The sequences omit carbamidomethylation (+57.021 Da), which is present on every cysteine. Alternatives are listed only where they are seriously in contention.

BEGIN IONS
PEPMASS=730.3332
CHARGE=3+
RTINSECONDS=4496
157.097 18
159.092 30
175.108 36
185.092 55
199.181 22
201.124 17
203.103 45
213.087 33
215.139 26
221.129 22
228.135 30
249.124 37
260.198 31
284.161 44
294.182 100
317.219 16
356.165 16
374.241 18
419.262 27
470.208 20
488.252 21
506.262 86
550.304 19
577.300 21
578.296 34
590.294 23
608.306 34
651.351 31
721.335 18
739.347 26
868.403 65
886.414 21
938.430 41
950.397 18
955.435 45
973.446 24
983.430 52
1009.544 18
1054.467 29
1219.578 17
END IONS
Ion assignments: y_2 +FK 294.18; y_4 +PD 506.26; y_5 +A 577.30; y_8 +TEM 938.43; b_2 +TT 203.10; b_4 +VW 488.25; b_2-H2O 185.09; b_3-H2O 284.16; a_2 175.11; imm W 159.09
Candidate: TTVWMSHGDHVTEMAPDFK - 90%
Chemical formula: C96H141N25O30S2 | Calculated monoisotopic mass: 2187.9718 Da | Explained intensity: 37% | Cleavages seen: 6 of 18 | Protein: GMP synthase [glutamine-hydrolyzing] (guaA, Q8RDR4) | Location: 126-144 | Organism: Fusobacterium nucleatum | Precursor neutral mass: 2187.978 Da | Order not shown by the fragments: V3-W4, M5-V11, T12-M14, P16-D17, F18-K19
Likely interfering peptide: EIVHEMFSYADGCTMSGKK [z=3] - y_4 419.26; y_5 550.30; b_5 608.31; y_6 651.35; b_6 739.35; y_8 868.40; b_7 886.41; b_8 973.45; y_9 983.43; y_10 1054.47

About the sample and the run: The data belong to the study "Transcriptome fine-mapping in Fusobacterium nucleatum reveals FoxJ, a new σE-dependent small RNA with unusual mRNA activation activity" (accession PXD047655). Sampled organism(s): Fusobacterium nucleatum subsp. nucleatum ATCC 23726. Experimental condition: strain: ATCC 23726; material: cells; genome: NZ_CP028109.1. Proteins were cut into peptides with trypsin. Recorded with HCD fragmentation (instrument: Orbitrap Fusion).